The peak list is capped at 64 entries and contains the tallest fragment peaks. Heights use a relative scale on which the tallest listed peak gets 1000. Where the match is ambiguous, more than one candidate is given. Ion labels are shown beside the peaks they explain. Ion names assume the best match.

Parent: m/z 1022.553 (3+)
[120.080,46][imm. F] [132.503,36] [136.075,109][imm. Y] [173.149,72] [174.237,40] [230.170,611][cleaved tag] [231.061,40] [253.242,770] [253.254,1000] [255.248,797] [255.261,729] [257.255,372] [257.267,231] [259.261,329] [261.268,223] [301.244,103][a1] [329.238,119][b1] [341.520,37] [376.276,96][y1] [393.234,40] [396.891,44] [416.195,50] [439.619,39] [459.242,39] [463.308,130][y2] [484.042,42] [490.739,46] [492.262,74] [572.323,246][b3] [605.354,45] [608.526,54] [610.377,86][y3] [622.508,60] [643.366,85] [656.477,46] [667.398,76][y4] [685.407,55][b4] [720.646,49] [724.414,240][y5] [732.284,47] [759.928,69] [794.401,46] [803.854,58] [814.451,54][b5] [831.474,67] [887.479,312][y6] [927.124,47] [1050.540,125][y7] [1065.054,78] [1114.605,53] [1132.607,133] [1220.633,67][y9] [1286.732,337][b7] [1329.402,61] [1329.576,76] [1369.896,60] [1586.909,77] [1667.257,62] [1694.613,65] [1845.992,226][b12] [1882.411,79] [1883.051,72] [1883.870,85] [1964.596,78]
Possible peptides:
* (tmt)-VQDLEK(tmt)DPYAIDAVYYGGFSK(tmt) 0.99
Modified residues: a TMT 6/10/11-plex tag on the N-terminus, a TMT 6/10/11-plex tag on K6 and a TMT 6/10/11-plex tag on K21
Calculated mass: 3064.6366 Da
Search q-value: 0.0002
Neutral mass: 3064.637 Da
Order taken from the database: Q2-D3, K6-D7, P8-D12, A13-V14

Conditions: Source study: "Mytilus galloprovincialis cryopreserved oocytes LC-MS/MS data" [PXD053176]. Sample from Mytilus galloprovincialis. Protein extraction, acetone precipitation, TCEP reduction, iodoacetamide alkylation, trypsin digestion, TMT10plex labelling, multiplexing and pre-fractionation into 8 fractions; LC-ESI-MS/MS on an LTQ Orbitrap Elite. Recorded for this sample: material: oocytes; multiplexed conditions: seawater control, DMSO 1.5 M, ethylene glycol 1.5 M, each cryoprotectant with flash freezing or monitored slow freezing; fraction: 5. Enzyme: trypsin. Acquisition was done on LTQ Orbitrap Elite.